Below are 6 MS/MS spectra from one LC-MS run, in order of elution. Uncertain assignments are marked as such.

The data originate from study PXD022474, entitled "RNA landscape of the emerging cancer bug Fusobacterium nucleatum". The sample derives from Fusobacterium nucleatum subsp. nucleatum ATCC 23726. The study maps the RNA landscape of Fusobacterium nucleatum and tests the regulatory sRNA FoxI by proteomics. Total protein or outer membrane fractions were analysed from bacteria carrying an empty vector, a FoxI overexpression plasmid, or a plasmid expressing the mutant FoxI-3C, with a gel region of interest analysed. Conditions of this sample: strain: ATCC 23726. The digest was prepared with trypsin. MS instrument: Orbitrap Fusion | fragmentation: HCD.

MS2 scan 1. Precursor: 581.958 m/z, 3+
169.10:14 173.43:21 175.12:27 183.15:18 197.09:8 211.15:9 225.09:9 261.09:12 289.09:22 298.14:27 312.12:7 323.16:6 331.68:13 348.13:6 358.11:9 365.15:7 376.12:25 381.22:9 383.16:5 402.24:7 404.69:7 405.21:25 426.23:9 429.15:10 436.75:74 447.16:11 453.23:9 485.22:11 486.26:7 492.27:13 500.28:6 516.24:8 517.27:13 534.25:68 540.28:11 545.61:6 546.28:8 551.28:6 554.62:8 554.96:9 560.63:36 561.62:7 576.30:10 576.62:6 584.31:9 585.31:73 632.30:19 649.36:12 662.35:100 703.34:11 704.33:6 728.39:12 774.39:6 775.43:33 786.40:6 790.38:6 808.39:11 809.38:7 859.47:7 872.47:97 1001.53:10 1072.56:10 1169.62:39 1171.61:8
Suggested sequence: [Acetyl]-MDSAKPAEPLKETER 0.85 / something unlisted 0.15
Identified fragments: {"169.10": "int(PA)", "175.12": "y1", "183.15": "int(PL-CO)", "211.15": "int(PL)", "261.09": "a2", "289.09": "b2", "298.14": "int(PAE)", "323.16": "y5-NH3^2", "331.68": "y5^2", "348.13": "a3", "358.11": "b3-H2O", "376.12": "b3", "405.21": "y3", "426.23": "int(KPAE)", "429.15": "b4-H2O", "436.75": "y7^2", "447.16": "b4", "485.22": "b9^2", "492.27": "y8-H2O^2", "516.24": "y4-H2O", "534.25": "y4", "576.30": "y10-H2O^2", "585.31": "y10^2", "649.36": "y11^2", "662.35": "y5", "728.39": "y13^2", "775.43": "y6", "1001.53": "y8", "1072.56": "y9", "1169.62": "y10"}

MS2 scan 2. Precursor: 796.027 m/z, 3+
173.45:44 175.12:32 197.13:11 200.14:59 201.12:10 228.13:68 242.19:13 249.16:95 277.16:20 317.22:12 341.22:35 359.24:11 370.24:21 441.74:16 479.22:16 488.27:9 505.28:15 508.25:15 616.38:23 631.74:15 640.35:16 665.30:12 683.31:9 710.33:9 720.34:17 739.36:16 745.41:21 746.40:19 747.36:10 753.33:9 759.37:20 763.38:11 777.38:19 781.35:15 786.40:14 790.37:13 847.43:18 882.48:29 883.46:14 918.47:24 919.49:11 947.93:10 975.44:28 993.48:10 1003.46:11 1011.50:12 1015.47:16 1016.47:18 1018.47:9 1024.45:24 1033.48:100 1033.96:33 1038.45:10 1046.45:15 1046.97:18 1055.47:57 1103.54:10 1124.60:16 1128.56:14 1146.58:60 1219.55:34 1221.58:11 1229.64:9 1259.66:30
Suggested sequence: YLSEEEVTASDLEHEKEIAR, carrying a calcium ion in place of two protons (+37.947 Da) at an undetermined site 0.40 / something unlisted 0.60
Identified fragments: {"175.12": "y1", "249.16": "a2", "277.16": "b2", "359.24": "y3", "441.74": "y7^2", "616.38": "y5", "745.41": "y6", "790.37": "prec-NH3^3", "882.48": "y7", "1011.50": "y8", "1046.45": "y18-H2O^2", "1055.47": "y18^2", "1124.60": "y9"}

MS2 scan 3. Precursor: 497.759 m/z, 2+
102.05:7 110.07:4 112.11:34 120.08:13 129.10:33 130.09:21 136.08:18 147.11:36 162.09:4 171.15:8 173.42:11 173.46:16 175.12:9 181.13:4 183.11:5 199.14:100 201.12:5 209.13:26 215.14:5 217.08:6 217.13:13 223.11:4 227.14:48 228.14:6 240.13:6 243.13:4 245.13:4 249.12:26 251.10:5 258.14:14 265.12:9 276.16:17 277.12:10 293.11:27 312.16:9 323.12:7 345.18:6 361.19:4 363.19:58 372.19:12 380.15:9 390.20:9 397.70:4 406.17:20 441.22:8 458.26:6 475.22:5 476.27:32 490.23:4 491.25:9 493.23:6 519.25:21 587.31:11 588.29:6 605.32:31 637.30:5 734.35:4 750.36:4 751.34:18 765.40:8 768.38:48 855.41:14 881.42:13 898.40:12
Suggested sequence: [Delta:H(2)C(2)]-ISYEISEK 0.90
Identified fragments: {"102.05": "E immonium", "112.11": "a1", "129.10": "y1-H2O", "130.09": "y1-NH3", "136.08": "Y immonium", "147.11": "y1", "183.11": "int(IS-H2O)", "199.14": "a2", "201.12": "int(IS)", "209.13": "b2-H2O", "215.14": "int(EI-CO)", "217.08": "int(SE)", "223.11": "int(SY-CO)", "227.14": "b2", "243.13": "int(EI)", "251.10": "int(SY)", "258.14": "y2-H2O", "265.12": "int(YE-CO)", "276.16": "y2", "293.11": "int(YE)", "345.18": "y3-H2O", "363.19": "y3", "372.19": "b3-H2O", "380.15": "int(SYE)", "390.20": "b3", "458.26": "y4-H2O", "476.27": "y4", "491.25": "a4", "493.23": "int(SYEI)", "519.25": "b4", "587.31": "y5-H2O", "588.29": "y5-NH3", "605.32": "y5", "750.36": "y6-H2O", "768.38": "y6", "855.41": "y7"}

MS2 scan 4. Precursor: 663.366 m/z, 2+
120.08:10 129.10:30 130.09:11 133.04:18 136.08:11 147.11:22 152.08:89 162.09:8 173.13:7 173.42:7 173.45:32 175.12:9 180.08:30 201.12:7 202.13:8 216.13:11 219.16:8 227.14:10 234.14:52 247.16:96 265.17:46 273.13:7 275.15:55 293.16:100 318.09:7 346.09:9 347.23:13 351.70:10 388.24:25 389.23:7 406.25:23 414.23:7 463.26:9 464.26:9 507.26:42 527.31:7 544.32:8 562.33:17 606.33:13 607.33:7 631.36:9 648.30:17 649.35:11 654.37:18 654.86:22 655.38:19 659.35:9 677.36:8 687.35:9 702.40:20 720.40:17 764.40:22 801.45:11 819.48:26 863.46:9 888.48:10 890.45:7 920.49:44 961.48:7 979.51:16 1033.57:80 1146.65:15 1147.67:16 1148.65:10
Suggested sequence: [Acetyl]-HLLGVSAVC[Carbamidomethyl]ISK 0.85 / something unlisted 0.15
Identified fragments: {"129.10": "y1-H2O", "130.09": "y1-NH3", "133.04": "C(cam) immonium", "147.11": "y1", "152.08": "a1", "173.13": "int(IS-CO)", "180.08": "b1", "201.12": "int(IS)", "216.13": "y2-H2O", "234.14": "y2", "265.17": "a2", "275.15": "b2-H2O", "293.16": "b2", "347.23": "y3", "351.70": "b7-H2O^2", "388.24": "b3-H2O", "406.25": "b3", "463.26": "b4", "507.26": "y4", "544.32": "b5-H2O", "562.33": "b5", "606.33": "y5", "631.36": "b6-H2O", "654.37": "prec-H2O^2", "654.86": "prec-H2O^2 iso1", "659.35": "y6-H2O", "677.36": "y6", "702.40": "b7-H2O", "720.40": "b7", "764.40": "y7", "801.45": "b8-H2O", "819.48": "b8", "863.46": "y8", "920.49": "y9", "961.48": "b9-H2O", "979.51": "b9", "1033.57": "y10", "1146.65": "y11"}

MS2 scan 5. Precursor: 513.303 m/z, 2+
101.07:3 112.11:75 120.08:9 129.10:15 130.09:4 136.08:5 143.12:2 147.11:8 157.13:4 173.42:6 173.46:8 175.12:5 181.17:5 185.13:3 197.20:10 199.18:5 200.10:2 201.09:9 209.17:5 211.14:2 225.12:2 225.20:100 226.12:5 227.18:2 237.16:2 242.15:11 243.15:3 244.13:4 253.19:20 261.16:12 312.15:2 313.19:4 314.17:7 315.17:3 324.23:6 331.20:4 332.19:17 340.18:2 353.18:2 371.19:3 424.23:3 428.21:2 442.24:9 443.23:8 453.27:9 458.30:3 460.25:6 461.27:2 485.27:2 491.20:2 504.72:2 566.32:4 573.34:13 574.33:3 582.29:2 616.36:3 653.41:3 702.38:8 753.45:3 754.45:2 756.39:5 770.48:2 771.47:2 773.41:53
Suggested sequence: [Delta:H(2)C(2)]-IIAELQANK 0.85 / something unlisted 0.15
Identified fragments: {"101.07": "Q immonium", "112.11": "a1", "129.10": "y1-H2O", "130.09": "y1-NH3", "147.11": "y1", "157.13": "int(IA-CO)", "185.13": "int(IA)", "200.10": "int(QA)", "201.09": "int(AE)", "225.20": "a2", "242.15": "int(LQ)", "243.15": "y2-H2O", "244.13": "y2-NH3", "253.19": "b2", "261.16": "y2", "313.19": "int(LQA)", "314.17": "int(IAE)", "315.17": "y3-NH3", "324.23": "b3", "332.19": "y3", "353.18": "int(ELQ-H2O)", "371.19": "int(ELQ)", "453.27": "b4", "460.25": "y4", "573.34": "y5", "702.38": "y6", "756.39": "y7-NH3", "773.41": "y7"}

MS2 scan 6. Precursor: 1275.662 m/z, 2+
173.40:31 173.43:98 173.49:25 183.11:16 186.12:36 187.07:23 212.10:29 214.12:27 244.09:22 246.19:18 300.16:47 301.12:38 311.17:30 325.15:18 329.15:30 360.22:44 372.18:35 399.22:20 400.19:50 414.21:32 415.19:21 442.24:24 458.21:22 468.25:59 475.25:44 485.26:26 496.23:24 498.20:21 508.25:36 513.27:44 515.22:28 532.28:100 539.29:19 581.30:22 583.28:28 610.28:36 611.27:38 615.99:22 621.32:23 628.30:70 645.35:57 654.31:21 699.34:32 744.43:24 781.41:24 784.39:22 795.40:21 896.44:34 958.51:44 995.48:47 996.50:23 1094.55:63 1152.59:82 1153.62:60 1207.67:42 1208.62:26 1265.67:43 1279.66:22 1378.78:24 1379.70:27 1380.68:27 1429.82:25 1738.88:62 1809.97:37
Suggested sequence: IGENVDIAPNVYIGHDVVIGN[Deamidated]NVK 0.95
Identified fragments: {"246.19": "y2", "300.16": "b3", "301.12": "int(GEN)", "311.17": "int(PNV)", "329.15": "int(NVD)", "360.22": "y3", "400.19": "int(GENV)", "414.21": "b4", "475.25": "y4", "496.23": "b5-NH3", "513.27": "b5", "532.28": "y5", "610.28": "b6-H2O", "611.27": "b6-NH3", "628.30": "b6", "645.35": "y6", "744.43": "y7", "795.40": "b8-NH3", "958.51": "y9", "1152.59": "y11", "1265.67": "y12", "1738.88": "y16", "1809.97": "y17"}